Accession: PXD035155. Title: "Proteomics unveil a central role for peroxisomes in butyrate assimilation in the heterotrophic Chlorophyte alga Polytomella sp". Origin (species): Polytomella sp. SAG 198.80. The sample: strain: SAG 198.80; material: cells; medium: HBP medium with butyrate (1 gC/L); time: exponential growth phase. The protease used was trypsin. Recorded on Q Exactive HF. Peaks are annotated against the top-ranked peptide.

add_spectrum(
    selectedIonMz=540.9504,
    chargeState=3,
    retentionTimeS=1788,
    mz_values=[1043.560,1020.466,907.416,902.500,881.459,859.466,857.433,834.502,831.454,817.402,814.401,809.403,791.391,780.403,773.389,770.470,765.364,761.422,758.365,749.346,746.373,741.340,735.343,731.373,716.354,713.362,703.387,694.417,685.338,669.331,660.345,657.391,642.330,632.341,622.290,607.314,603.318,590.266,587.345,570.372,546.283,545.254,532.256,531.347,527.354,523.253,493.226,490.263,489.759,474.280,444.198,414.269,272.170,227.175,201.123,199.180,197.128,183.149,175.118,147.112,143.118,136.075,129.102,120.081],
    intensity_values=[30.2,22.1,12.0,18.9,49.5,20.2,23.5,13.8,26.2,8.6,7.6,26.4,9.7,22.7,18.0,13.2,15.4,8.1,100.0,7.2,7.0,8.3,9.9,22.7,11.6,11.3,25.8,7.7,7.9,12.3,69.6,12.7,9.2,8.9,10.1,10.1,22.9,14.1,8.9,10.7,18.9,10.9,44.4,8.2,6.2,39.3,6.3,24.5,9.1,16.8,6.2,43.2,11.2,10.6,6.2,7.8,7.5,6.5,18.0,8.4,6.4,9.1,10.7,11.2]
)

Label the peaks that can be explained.
147.11: y(1), 414.27: y(4), 527.35: y(5), 761.42: y(7), 474.28: b(4), 603.32: b(5), 660.35: b(6), 731.37: b(7), 129.10: y(1)-H2O, 642.33: b(6)-H2O, 713.36: b(7)-H2O, 703.39: a(7), 120.08: Imm-F

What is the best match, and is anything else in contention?
RFGLEGAESM[+15.9949]IPGIK [very high]

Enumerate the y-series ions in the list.
y1, y4, y5 and y7.

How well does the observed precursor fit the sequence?
Error in ppm: -2.9 (calculated m/z 540.9520).

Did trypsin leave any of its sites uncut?
1 skipped, after R1.